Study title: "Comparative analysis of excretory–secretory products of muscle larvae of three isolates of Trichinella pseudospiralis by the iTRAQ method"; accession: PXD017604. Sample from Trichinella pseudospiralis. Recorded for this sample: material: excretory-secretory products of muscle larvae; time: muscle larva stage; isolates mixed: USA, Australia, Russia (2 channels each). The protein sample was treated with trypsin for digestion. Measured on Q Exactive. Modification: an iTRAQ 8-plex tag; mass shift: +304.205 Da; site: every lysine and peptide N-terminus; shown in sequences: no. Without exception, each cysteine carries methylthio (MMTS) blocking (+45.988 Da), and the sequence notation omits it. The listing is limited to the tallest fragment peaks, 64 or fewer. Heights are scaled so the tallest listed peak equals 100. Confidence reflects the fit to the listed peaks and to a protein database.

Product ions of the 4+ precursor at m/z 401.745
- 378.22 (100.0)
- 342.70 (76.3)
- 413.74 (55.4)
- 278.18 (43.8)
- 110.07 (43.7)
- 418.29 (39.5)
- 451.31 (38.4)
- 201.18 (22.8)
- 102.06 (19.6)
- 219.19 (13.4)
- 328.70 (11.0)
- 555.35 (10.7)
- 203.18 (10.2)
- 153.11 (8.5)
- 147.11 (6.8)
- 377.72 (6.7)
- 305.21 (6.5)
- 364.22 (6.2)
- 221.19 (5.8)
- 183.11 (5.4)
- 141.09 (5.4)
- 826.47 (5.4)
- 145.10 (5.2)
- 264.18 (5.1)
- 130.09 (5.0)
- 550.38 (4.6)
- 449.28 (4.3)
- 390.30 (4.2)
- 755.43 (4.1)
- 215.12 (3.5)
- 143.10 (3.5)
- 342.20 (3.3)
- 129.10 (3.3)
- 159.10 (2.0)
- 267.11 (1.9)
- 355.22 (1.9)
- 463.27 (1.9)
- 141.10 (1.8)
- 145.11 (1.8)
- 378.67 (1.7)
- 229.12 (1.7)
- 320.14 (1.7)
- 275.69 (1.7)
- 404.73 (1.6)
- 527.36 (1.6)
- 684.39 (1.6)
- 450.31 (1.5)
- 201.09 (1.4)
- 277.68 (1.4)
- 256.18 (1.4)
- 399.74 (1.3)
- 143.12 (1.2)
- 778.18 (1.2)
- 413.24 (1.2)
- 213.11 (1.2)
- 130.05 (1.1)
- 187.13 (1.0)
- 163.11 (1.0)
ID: LHEAAVEVK
Confidence: 0.99
Mods: only the fixed ones
Chemical formula: C58[13C]14H122N18[15N]2O20
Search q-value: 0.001
Residues the ladder does not order: none
Identified fragments: b4 2+ at 378.22; b3 2+ at 342.70; b5 2+ at 413.74; b2 2+ at 278.18; imm(H) at 110.07; b1 at 418.29; y1 at 451.31; imm(E) at 102.06; b2 at 555.35; tag ion at 305.21; b5 at 826.47; y2 at 550.38; a1 at 390.30; b4 at 755.43; int. HE at 267.11; b6 2+ at 463.27; int. VE at 229.12; y2 2+ at 275.69; b5-H2O 2+ at 404.73; a2 at 527.36; b3 at 684.39; int. EA at 201.09